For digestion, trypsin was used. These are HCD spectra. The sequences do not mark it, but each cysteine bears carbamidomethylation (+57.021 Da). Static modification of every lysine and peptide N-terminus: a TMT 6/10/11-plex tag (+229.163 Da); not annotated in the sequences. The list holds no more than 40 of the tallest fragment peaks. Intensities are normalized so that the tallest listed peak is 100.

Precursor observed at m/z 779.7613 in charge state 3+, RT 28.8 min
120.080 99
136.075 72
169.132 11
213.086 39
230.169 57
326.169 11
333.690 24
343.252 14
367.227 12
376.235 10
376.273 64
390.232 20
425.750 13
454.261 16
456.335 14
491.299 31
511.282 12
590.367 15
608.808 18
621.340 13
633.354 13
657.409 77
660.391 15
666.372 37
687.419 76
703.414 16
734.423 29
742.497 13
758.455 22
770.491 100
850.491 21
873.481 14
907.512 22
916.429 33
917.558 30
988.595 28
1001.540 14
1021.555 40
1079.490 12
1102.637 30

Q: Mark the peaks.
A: 376.273 -> y(1) +K | 491.299 -> y(2) +D | 590.367 -> y(3) +V | 687.419 -> y(4) +P | 758.455 -> y(5) +A | 873.481 -> y(6) +D | 1001.540 -> y(8) +GA | 343.252 -> b(1) +L | 456.335 -> b(2) +L | 657.409 -> b(4) +SN | 770.491 -> b(5) +L | 917.558 -> b(6) +F | 988.595 -> b(7) +A | 1102.637 -> b(8) +N | 742.497 -> a(5) | 120.080 -> Imm-F | 136.075 -> Imm-Y | 230.169 -> whole tag

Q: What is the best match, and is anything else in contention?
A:
- LLSNLFANYAGADAPVDK 99%

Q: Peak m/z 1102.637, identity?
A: The peak at m/z 1102.637 is the ion b(8), which here means the first 8 residues (LLSNLFAN), charge 1+.

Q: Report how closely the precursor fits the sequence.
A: Theoretical m/z 779.7667; mass error -6.9 ppm.

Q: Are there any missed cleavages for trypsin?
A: None.